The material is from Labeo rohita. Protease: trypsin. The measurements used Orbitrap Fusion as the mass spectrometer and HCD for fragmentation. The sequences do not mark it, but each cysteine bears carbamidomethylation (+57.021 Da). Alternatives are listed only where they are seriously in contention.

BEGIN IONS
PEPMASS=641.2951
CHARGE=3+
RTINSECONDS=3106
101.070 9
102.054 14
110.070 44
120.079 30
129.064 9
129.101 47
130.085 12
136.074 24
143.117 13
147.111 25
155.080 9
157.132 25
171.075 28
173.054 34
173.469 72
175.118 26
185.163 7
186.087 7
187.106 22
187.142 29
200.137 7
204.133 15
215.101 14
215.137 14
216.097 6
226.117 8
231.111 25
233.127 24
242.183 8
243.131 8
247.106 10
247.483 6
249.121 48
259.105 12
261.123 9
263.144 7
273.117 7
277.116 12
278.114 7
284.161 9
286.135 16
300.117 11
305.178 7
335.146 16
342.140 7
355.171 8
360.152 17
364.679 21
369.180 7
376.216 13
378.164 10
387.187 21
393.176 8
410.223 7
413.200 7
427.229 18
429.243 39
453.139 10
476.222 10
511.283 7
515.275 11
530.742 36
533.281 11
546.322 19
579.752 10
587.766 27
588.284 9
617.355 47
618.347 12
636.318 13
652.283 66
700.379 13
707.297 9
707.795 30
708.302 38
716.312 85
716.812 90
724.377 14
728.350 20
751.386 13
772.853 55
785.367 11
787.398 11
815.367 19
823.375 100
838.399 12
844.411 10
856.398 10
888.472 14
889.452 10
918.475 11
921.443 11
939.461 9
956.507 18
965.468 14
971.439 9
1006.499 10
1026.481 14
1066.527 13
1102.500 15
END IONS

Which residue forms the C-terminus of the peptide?
Arginine, written R.

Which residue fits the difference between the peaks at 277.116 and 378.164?
It works out to 101.048, which fits threonine (T) (residue mass 101.048).

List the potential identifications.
{"EFTLQENPRDVEECR": "confident"}

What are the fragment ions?
101.070 -> imm. Q; 102.054 -> a1; 120.079 -> imm. F; 175.118 -> y1; 249.121 -> a2; 259.105 -> b2-H2O; 277.116 -> b2; 335.146 -> y2; 360.152 -> b3-H2O; 378.164 -> b3; 530.742 -> y8++; 587.766 -> y9++; 652.283 -> y10++; 707.795 -> y11-NH3++; 708.302 -> y11-NH3++ M+1; 716.312 -> y11++; 716.812 -> y11++ M+1; 772.853 -> y12++; 823.375 -> y13++

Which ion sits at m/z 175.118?
m/z 175.118: y1, the last residue (R), charge 1+.

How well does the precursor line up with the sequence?
The calculated m/z is 641.2951, so the error is -0.1 ppm.

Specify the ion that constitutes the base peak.
m/z 823.375 is identified as y13++, representing the last 13 residues (TLQENPRDVEECR), charge 2+.

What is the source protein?
Basement membrane-specific heparan sulfate proteoglycan core-like protein (ROHU_029862, A0A498LVR7), residues 293 to 307 (other genes whose proteins hold it: 1).